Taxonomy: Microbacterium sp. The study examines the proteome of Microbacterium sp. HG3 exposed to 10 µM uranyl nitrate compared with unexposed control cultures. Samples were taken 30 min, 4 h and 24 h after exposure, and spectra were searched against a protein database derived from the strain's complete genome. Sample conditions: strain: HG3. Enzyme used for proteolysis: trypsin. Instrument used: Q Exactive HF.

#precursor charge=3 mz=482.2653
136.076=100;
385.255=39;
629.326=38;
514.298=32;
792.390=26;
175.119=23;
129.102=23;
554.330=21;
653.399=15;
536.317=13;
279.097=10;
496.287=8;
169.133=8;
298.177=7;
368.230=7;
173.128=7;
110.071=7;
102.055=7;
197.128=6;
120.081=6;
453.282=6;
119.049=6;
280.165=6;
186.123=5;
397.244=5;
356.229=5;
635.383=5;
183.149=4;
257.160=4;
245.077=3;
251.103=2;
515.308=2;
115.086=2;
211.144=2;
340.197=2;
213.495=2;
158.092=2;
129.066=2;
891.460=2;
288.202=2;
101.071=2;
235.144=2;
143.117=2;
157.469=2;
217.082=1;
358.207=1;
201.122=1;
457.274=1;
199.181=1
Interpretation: AGKPVTVYDEPLR (confident)
Modifications: none
Theoretical neutral mass: 1443.7722 Da
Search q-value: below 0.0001
Neutral mass: 1443.774 Da
Labelled peaks: 175.119 y1 +R | 288.202 y2 +L | 385.255 y3 +P | 514.298 y4 +E | 629.326 y5 +D | 792.390 y6 +Y | 891.460 y7 +V | 129.066 b2 +AG | 257.160 b3 +K | 453.282 b5 +PV | 554.330 b6 +T | 653.399 b7 +V | 158.092 y1-NH3 | 368.230 y3-NH3 | 496.287 y4-H2O | 120.081 b3-H2O 2+ | 536.317 b6-H2O | 635.383 b7-H2O | 101.071 a2 | 169.133 int. PV-CO | 173.128 int. VT-CO | 183.149 int. PL-CO | 186.123 int. GK | 197.128 int. PV | 201.122 int. VT | 211.144 int. PL | 217.082 int. DE-CO | 245.077 int. DE | 251.103 int. YD-CO | 279.097 int. YD | 280.165 int. PVT-H2O | 298.177 int. PVT | 397.244 int. PVTV | 102.055 imm(E) | 136.076 imm(Y)